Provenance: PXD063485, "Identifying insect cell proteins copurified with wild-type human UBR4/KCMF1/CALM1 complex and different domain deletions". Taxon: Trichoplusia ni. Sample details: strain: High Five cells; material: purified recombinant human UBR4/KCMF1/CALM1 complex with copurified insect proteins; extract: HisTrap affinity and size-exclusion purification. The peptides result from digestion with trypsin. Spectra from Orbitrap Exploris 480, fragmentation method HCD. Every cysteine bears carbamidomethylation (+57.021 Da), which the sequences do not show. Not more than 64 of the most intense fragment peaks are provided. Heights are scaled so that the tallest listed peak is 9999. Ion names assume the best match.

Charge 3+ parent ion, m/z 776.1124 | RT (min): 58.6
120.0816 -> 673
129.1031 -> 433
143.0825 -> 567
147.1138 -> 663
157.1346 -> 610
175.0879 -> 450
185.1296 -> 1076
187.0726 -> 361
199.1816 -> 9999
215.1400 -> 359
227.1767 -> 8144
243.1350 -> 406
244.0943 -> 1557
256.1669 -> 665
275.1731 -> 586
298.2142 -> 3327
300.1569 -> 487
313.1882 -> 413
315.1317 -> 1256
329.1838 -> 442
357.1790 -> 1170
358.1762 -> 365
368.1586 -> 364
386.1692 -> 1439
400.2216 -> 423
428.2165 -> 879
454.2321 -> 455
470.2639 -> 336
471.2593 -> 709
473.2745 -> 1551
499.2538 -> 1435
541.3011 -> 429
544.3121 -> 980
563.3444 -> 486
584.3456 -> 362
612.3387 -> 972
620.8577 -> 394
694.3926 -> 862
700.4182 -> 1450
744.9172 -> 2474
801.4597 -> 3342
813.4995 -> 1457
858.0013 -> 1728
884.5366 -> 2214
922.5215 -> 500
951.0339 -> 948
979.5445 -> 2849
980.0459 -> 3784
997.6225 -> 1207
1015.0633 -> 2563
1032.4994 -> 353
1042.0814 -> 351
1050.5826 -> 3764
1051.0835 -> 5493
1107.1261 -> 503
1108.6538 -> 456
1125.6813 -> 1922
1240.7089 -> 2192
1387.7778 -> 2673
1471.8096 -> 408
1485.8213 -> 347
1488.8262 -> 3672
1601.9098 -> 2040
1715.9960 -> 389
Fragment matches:
m/z 120.0816: imm F
m/z 129.1031: y1-H2O
m/z 143.0825: internal AA
m/z 147.1138: y1
m/z 157.1346: internal LA-CO
m/z 185.1296: internal LA
m/z 187.0726: internal GE
m/z 199.1816: a2
m/z 215.1400: internal LT
m/z 227.1767: b2
m/z 243.1350: internal EI
m/z 244.0943: internal DQ
m/z 256.1669: internal LAA
m/z 275.1731: y3
m/z 298.2142: b3
m/z 300.1569: internal GEI
m/z 313.1882: internal QLA
m/z 315.1317: internal AGGE
m/z 357.1790: internal DQL
m/z 428.2165: internal DQLA
m/z 473.2745: y5
m/z 544.3121: y6
m/z 563.3444: y11²⁺
m/z 584.3456: a7
m/z 612.3387: b7
m/z 620.8577: y12²⁺
m/z 694.3926: y13²⁺
m/z 700.4182: y7
m/z 744.9172: y14²⁺
m/z 801.4597: y15²⁺
m/z 813.4995: y8
m/z 858.0013: y16²⁺
m/z 884.5366: y9
m/z 922.5215: y17²⁺
m/z 951.0339: y18²⁺
m/z 979.5445: y19²⁺
m/z 980.0459: y19²⁺ 13C
m/z 997.6225: y10
m/z 1015.0633: y20²⁺
m/z 1050.5826: y21²⁺
m/z 1051.0835: y21²⁺ 13C
m/z 1107.1261: y22²⁺
m/z 1108.6538: y11-NH3
m/z 1125.6813: y11
m/z 1240.7089: y12
m/z 1387.7778: y13
m/z 1471.8096: y14-NH3
m/z 1488.8262: y14
m/z 1601.9098: y15
Ranking:
* ILAAGGEILTFDQLALRAPTGAK | firm, 99%
PTMs: none
Elemental formula: C105H176N28O31
Monoisotopic mass: 2325.3056 Da
Share of listed intensity explained: 91%
Cleavages seen: 20 of 22
Taxon: Trichoplusia ni
Measured neutral mass: 2325.315 Da
Stretches of unproven order: P19-T20, G21-A22